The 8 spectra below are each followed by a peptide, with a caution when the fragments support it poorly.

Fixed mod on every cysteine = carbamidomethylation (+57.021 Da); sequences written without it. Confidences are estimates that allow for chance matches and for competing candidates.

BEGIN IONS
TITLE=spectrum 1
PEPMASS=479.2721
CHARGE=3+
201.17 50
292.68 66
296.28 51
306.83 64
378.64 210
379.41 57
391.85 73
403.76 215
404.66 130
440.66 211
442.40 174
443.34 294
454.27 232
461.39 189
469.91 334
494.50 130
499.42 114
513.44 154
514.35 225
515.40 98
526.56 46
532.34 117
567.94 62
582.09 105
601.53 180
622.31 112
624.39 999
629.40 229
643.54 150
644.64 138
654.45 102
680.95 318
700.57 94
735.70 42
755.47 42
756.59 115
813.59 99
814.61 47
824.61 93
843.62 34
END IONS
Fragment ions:
- y4, 494.50
- y5 +K, 622.31
- y6 +L, 735.70
- y7^2 +A, 403.76
- y8^2 +D, 461.39
- b3^2 +DRE, 201.17
- b4 +I, 514.35
- b5 +D, 629.40
- b6 +A, 700.57
- b7 +L, 813.59
- b10^2 +KLF, 601.53
- b4 isotope, 515.40
- b7 isotope, 814.61
Hits:
- DREIDALKLFSK at M+1 (99%)
Theoretical neutral mass: 1433.7878 Da
Share of listed intensity explained: 28%
Cleavages seen: 7 of 11
Source protein: NERD domain-containing protein (NWMN_1679, A0A0H3K8W5)
Neutral mass: 1434.794 Da (M+1 peak)

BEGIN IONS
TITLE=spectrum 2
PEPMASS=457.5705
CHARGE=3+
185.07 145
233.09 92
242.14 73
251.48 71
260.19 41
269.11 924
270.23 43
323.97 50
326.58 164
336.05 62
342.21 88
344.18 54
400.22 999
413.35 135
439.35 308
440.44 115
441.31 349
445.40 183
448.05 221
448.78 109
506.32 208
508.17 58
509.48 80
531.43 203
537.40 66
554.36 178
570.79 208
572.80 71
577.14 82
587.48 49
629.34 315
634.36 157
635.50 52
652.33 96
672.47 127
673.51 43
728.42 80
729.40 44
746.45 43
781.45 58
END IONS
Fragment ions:
- y1 +R[Label:13C(6)15N(4)], 185.07
- y3 +WR[Label:13C(6)15N(4)], 537.40
- y3^2, 269.11
- y4 +D, 652.33
- y4^2, 326.58
- y5^2 +F, 400.22
- y7^2 +VI, 506.32
- y8^2 +E, 570.79
- y4-18, 634.36
- y5-18, 781.45
- b3-18, 342.21
- b4-18, 441.31
- b5-18, 554.36
- y4-18 isotope, 635.50
Hits:
- ETEVIFDWR[Label:13C(6)15N(4)]R[Label:13C(6)15N(4)] (99%)
Theoretical neutral mass: 1369.6893 Da
Share of listed intensity explained: 57%
Cleavages seen: 6 of 9
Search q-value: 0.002
Source protein: cysteine-S-conjugate beta-lyase (NWMN_0350, A0A0H3K6W7)
Neutral mass: 1369.690 Da

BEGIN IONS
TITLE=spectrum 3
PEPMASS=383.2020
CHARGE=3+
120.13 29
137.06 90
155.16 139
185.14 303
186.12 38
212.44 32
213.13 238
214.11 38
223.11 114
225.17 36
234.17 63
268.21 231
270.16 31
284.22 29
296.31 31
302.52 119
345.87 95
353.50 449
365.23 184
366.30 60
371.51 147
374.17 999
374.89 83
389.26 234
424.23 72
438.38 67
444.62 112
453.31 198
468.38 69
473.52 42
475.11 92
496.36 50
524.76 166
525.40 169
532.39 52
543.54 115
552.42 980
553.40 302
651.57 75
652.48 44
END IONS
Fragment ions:
- y1 +R[Label:13C(6)15N(4)], 185.14
- y6^2, 353.50
- y7^2 +A, 389.26
- y8^2 +Q, 453.31
- y8^3, 302.52
- b5^2, 270.16
- b2-18, 225.17
- b4-18, 424.23
Hits:
- EIQAPMVGHR[Label:13C(6)15N(4)] (75%)
Neutral mass: 1146.584 Da

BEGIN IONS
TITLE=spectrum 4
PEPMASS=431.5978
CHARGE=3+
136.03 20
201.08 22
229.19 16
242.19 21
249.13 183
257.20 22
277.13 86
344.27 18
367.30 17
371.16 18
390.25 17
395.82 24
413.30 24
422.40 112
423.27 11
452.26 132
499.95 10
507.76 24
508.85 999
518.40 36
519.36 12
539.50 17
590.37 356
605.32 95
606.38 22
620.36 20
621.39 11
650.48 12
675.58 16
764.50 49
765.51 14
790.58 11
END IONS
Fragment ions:
- y7^2, 395.82
- y8^2 +L, 452.26
- y9^2 +L, 508.85
- y10^2 +Y, 590.37
- b2 +LY, 277.13
- a2, 249.13
- immonium Y, 136.03
Hits:
- LYLLDK[Label:13C(6)15N(2)]GDVLK[Label:13C(6)15N(2)] (99%)
Theoretical neutral mass: 1291.7722 Da
Share of listed intensity explained: 74%
Cleavages seen: 4 of 10
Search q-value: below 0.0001
Source protein: Allophanate hydrolase subunit 2 (NWMN_0686, A0A0H3KF20)
Neutral mass: 1291.772 Da

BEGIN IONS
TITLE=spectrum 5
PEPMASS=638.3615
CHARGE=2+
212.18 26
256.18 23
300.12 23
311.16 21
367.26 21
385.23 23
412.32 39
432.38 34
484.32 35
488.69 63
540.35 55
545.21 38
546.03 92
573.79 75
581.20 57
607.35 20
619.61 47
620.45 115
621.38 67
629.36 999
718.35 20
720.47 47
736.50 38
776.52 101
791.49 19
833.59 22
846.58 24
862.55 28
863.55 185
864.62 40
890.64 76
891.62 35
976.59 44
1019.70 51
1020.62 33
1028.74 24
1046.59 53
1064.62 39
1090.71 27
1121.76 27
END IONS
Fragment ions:
- y2 +GK[Label:13C(6)15N(2)], 212.18
- y4 +TV, 412.32
- y5 +Q, 540.35
- y7 +HV, 776.52
- y8 +S, 863.55
- y8^2, 432.38
- y9 +L, 976.59
- b3 +EGL, 300.12
- b7, 736.50
- b10 +QTV, 1064.62
- b11 +G, 1121.76
- b6-17, 620.45
- b7-18, 718.35
- b10-18, 1046.59
- a4, 385.23
- precursor-18^2, 629.36
Hits:
- EGLLSHVQTVGK[Label:13C(6)15N(2)] (99%)
Theoretical neutral mass: 1274.7074 Da
Share of listed intensity explained: 65%
Cleavages seen: 7 of 11
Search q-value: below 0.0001
Source protein: Phosphoribosylformylglycinamidine synthase subunit PurL (purL, A6QFS7)
Neutral mass: 1274.708 Da

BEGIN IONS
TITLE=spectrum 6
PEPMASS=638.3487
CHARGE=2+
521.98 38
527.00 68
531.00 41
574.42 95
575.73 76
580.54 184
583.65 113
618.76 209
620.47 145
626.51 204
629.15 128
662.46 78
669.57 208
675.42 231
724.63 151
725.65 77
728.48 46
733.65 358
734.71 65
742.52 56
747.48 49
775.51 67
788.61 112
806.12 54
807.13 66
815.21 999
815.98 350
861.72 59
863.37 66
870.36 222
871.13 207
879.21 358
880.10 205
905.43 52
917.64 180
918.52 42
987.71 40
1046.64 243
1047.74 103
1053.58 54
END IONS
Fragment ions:
- y5, 574.42
- y6 +T, 675.42
- y7 +I, 788.61
- y8 +E, 917.64
- y9 +E, 1046.64
- b9, 987.71
- a7, 775.51
- y8 isotope, 918.52
- y9 isotope, 1047.74
Hits:
- TKEEITTAINR (90%)
Theoretical neutral mass: 1274.6830 Da
Share of listed intensity explained: 18%
Cleavages seen: 6 of 10
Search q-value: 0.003
Source protein: 5-methyltetrahydropteroyltriglutamate--homocysteine methyltransferase (metE, A6QE38)
Neutral mass: 1274.683 Da
Specificity: one end was not made by the enzyme

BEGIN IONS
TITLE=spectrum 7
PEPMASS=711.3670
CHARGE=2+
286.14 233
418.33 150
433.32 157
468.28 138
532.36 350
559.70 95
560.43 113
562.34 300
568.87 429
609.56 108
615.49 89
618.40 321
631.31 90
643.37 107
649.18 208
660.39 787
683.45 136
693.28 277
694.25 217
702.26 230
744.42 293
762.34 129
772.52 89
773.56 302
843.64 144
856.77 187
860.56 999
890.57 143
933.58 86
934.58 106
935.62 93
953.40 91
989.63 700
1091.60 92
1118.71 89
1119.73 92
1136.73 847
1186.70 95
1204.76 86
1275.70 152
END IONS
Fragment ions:
- y4, 418.33
- y5 +N, 532.36
- y6 +Q, 660.39
- y7 +I, 773.56
- y8 +S, 860.56
- y9 +E, 989.63
- y10 +F, 1136.73
- y10^2, 568.87
- y11^2 +V, 618.40
- b3 +DAV, 286.14
- b4 +F, 433.32
- b5 +E, 562.34
- b7 +SI, 762.34
- b8 +Q, 890.57
- b10 +NS, 1091.60
- b11 +L, 1204.76
- b12 +A, 1275.70
- y6-17, 643.37
- y10-18, 1118.71
- y10-17, 1119.73
- y11-18^2, 609.56
- b6-18, 631.31
- b7-18, 744.42
- b11-18, 1186.70
- precursor-18^2, 702.26
Hits:
- DAVFESIQNSLAK (99%)
Theoretical neutral mass: 1420.7198 Da
Share of listed intensity explained: 78%
Cleavages seen: 11 of 12
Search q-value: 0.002
Source protein: DNA-binding protein HU (hup, Q99U17)
Neutral mass: 1420.719 Da
Specificity: one end was not made by the enzyme

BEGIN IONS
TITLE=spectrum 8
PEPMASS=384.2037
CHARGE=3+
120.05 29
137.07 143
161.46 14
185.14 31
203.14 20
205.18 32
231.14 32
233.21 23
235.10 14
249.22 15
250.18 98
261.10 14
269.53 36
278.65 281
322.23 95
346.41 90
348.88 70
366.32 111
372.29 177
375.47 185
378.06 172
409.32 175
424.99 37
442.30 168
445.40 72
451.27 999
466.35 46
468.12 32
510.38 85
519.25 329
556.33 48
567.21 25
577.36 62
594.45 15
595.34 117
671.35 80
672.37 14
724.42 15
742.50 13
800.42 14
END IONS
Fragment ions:
- y1 +R[Label:13C(6)15N(4)], 185.14
- y2 +H, 322.23
- y3 +S, 409.32
- y3^2, 205.18
- y4 +F, 556.33
- y4^2, 278.65
- y5 +D, 671.35
- y6 +E, 800.42
- y7^2 +T, 451.27
- y8^2 +K[Label:13C(6)15N(2)], 519.25
- b2 +LK[Label:13C(6)15N(2)], 250.18
- b5 +TED, 595.34
- b6 +F, 742.50
- y7-18^2, 442.30
- y8-18^2, 510.38
- b2-17, 233.21
- b5-18, 577.36
- immonium F, 120.05
- y5 isotope, 672.37
Hits:
- LK[Label:13C(6)15N(2)]TEDFSHR[Label:13C(6)15N(4)] (99%)
Theoretical neutral mass: 1149.5897 Da
Share of listed intensity explained: 67%
Cleavages seen: 8 of 8
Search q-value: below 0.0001
Source protein: DUF5067 domain-containing protein (NWMN_0753, A0A0H3K6U8)
Neutral mass: 1149.589 Da

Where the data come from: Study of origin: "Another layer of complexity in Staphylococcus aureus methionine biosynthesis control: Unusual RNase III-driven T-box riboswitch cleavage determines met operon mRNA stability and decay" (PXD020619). Taxonomy: Staphylococcus aureus subsp. aureus str. Newman. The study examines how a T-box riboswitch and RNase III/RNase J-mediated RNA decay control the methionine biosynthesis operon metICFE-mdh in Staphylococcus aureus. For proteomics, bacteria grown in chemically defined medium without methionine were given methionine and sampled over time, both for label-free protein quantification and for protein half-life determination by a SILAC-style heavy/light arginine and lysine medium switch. The proteins had been digested by trypsin. Low-resolution MS/MS; allow 0.5 m/z on fragment masses.